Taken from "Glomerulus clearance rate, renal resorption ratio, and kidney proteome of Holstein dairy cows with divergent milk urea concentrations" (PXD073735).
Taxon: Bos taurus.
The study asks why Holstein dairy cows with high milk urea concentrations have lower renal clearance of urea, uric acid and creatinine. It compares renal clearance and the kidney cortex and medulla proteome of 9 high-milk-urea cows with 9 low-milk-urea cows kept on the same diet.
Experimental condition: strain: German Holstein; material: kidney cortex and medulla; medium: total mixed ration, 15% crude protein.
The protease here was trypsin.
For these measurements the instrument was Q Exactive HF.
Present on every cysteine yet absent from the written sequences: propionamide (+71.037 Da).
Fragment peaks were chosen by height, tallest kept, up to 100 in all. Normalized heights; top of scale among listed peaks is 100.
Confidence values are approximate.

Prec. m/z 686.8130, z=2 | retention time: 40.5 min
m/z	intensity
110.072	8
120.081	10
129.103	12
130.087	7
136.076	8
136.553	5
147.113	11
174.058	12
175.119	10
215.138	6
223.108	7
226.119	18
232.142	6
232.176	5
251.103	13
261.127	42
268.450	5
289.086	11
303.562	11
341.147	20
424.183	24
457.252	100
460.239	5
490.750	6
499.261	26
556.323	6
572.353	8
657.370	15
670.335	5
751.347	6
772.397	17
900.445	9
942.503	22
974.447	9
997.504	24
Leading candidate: (+42.01)-MDSPQDTVPQGR
Match probability: 99%
Other possibilities: none
PTMs: acetylation on the N-terminus | Theoretical neutral mass: 1371.6089 Da | Precursor error: +1.9 ppm | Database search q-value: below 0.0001 | Species: Bos taurus | Stretches of unproven order: P9-Q10
Annotation: 174.06 [b1] | 175.12 [y1] | 226.12 [PQ internal] | 232.14 [y2] | 289.09 [b2] | 341.15 [PQD internal] | 457.25 [y4] | 490.75 [y9-NH3++] | 499.26 [y9++] | 556.32 [y5] | 657.37 [y6] | 772.40 [y7] | 900.45 [y8] | 997.50 [y9]